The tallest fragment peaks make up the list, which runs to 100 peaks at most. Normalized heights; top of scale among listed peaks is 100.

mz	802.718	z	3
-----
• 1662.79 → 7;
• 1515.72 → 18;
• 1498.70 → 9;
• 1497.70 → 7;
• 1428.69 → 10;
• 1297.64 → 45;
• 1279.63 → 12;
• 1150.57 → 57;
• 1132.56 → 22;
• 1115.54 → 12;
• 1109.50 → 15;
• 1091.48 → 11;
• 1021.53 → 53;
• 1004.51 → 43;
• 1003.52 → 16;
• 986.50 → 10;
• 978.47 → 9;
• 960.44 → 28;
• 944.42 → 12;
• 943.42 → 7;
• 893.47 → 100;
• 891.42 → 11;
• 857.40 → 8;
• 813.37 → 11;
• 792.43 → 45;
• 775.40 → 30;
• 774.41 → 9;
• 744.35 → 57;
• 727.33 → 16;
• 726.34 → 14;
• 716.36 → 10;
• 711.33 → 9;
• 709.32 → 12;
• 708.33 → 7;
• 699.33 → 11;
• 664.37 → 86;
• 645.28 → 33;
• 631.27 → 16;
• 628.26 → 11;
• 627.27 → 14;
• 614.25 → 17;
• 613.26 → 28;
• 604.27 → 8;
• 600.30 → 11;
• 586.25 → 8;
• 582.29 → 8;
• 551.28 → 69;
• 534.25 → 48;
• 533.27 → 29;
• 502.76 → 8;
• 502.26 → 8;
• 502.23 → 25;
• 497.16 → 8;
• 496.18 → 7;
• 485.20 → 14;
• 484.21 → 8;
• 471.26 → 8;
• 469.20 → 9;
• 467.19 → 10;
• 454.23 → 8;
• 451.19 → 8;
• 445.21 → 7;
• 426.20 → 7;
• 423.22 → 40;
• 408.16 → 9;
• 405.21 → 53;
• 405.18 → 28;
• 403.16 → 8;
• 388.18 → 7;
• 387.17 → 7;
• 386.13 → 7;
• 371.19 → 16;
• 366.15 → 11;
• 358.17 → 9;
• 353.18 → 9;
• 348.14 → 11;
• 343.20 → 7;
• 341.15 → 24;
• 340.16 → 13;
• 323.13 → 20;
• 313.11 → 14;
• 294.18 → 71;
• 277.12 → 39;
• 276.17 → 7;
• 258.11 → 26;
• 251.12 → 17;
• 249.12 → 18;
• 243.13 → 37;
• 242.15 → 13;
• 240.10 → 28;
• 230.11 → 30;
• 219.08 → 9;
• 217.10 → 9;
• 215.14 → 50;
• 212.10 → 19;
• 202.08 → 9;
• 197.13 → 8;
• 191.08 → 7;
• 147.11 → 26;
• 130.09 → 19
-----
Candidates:
1) IEGGSSNVFSMFEQTQIQEFK: very strong, 99%
Mods: none
Chemical formula: C106H160N26O36S
Intensity explained: 79%
Order taken from the database: I1-E2, G3-N7
Ion assignments: 147.11 is y1+; 294.18 is y2+; 423.22 is y3+; 551.28 is y4+; 664.37 is y5+; 792.43 is y6+; 893.47 is y7+; 1021.53 is y8+; 1150.57 is y9+; 1297.64 is y10+; 1428.69 is y11+; 1515.72 is y12+; 1662.79 is y13+; 243.13 is b2+; 645.28 is b7+; 744.35 is b8+; 891.42 is b9+; 1109.50 is b11+; 130.09 is y1-NH3+; 276.17 is y2-H2O+; 405.21 is y3-H2O+; 533.27 is y4-H2O+; 534.25 is y4-NH3+; 774.41 is y6-H2O+; 775.40 is y6-NH3+; 1003.52 is y8-H2O+; 1004.51 is y8-NH3+; 502.26 is y8-H2O++; 1132.56 is y9-H2O+; 1279.63 is y10-H2O+; 1497.70 is y12-H2O+; 1498.70 is y12-NH3+; 426.20 is b5-H2O+; 627.27 is b7-H2O+; 628.26 is b7-NH3+; 726.34 is b8-H2O+; 727.33 is b8-NH3+; 960.44 is b10-H2O+; 1091.48 is b11-H2O+; 215.14 is a2+; 716.36 is a8+; 191.08 is int SM-CO; 202.08 is int SN; 212.10 is int QT-H2O; 219.08 is int SM; 230.11 is int QT; 240.10 is int EQ-H2O; 242.15 is int QI; 249.12 is int FE-CO; 258.11 is int EQ; 277.12 is int FE; 340.16 is int QTQ-H2O; 343.20 is int TQI; 348.14 is int FSM-H2O; 353.18 is int IQE-H2O; 358.17 is int QTQ; 366.15 is int FSM; 371.19 is int IQE; 387.17 is int FEQ-H2O; 388.18 is int SSNV; 405.18 is int FEQ; 408.16 is int MFE; 471.26 is int QTQI; 502.76 is y8-H2O++ iso1

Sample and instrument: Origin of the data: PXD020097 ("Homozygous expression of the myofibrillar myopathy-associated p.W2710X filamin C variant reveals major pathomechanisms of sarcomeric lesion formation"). The sample is from Mus musculus. Cleaved with trypsin. Instrument = Q Exactive.